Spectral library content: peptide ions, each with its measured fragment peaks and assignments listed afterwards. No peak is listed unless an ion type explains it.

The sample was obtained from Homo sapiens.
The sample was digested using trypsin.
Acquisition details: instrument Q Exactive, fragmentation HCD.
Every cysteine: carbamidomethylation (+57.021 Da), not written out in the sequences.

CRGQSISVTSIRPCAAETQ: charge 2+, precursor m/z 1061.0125
1804.88 ... 9 = y17, 1619.81 ... 2 = y15, 1419.68 ... 9 = y13, 1345.69 ... 6 = b12, 1328.67 ... 13 = b12-NH3, 1233.59 ... 7 = y11, 1189.59 ... 5 = b11, 1132.54 ... 2 = y10
1052.50 ... 100 = precursor-NH3++, 1052.01 ... 34 = precursor-H2O++, 1045.52 ... 2 = y9, 987.98 ... 10 = b18++, 937.45 ... 25 = b17++, 932.42 ... 3 = y8, 915.39 ... 6 = y8-NH3, 888.43 ... 2 = b8
801.90 ... 3 = b14++, 776.32 ... 18 = y7, 702.33 ... 2 = b6, 673.35 ... 7 = b12++, 502.22 ... 2 = b4, 317.14 ... 7 = b2, 300.11 ... 7 = b2-NH3, 248.12 ... 3 = y2
186.09 ... 2 = internal-GQ
Confidence: 99%

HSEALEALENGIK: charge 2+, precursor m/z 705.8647
1273.66 ... 31 = y12, 1186.63 ... 20 = y11, 1151.53 ... 11 = b11, 1057.59 ... 14 = y10, 986.55 ... 10 = y9, 980.47 ... 7 = b9, 873.47 ... 13 = y8, 851.43 ... 6 = b8
744.42 ... 11 = y7, 738.34 ... 10 = b7, 697.36 ... 17 = precursor-NH3++, 696.86 ... 26 = precursor-H2O++, 673.39 ... 14 = y6, 667.30 ... 8 = b6, 576.27 ... 6 = b11++, 560.30 ... 6 = y5
538.26 ... 6 = b5, 431.26 ... 14 = y4, 425.18 ... 9 = b4, 354.14 ... 6 = b3, 317.22 ... 6 = y3, 225.10 ... 30 = b2, 197.10 ... 6 = a2, 147.11 ... 17 = y1
130.09 ... 9 = y1-NH3, 129.10 ... 27 = y1-H2O, 110.07 ... 100 = Imm-H
Confidence: 99%